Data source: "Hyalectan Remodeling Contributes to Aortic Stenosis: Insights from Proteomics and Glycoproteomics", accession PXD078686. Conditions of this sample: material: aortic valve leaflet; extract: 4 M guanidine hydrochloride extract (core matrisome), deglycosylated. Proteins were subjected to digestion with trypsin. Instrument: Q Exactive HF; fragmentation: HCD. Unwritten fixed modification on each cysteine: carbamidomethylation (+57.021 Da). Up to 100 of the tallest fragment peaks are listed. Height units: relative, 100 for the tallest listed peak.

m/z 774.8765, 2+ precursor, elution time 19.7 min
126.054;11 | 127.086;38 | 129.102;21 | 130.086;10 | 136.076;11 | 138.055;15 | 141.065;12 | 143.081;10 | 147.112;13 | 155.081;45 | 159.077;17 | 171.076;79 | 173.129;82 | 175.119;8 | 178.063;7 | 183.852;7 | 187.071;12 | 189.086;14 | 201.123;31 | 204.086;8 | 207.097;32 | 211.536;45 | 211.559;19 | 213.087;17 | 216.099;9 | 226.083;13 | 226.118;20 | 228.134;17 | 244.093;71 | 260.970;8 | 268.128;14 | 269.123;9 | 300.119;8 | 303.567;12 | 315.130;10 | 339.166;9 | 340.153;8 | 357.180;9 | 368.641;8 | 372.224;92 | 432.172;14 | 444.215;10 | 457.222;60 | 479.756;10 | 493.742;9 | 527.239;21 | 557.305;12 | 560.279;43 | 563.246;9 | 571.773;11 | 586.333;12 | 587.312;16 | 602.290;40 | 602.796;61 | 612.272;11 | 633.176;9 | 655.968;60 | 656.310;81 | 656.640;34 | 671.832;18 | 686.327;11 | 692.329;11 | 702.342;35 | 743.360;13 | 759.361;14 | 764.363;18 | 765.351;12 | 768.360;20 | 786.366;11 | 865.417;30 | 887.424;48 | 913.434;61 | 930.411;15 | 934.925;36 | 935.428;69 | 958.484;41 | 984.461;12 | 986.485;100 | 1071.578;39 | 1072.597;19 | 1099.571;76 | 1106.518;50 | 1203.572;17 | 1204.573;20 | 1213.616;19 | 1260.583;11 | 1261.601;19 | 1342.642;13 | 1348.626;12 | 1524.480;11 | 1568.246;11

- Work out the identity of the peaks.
  173.129 (a2); 189.086 (y2-18); 201.123 (b2); 207.097 (y2); 432.172 (y4-18); 444.215 (b8^2); 493.742 (b9^2); 587.312 (b5); 671.832 (b12^2); 702.342 (b6); 759.361 (b7); 887.424 (b8); 986.485 (b9); 1071.578 (a10); 1099.571 (b10); 1213.616 (b11); 1342.642 (b12); 1348.626 (y12)

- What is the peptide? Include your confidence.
  TVETRDGQVINETS (firm, 99%)

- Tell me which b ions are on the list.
  b2, b5, b6, b7, b8, b9, b10, b11 and b12.

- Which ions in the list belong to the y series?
  y2 and y12.

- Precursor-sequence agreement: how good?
  The computed m/z is 774.8786; the error is therefore -2.8 ppm.

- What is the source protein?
  Vimentin (VIM, P08670), residues 446 to 459.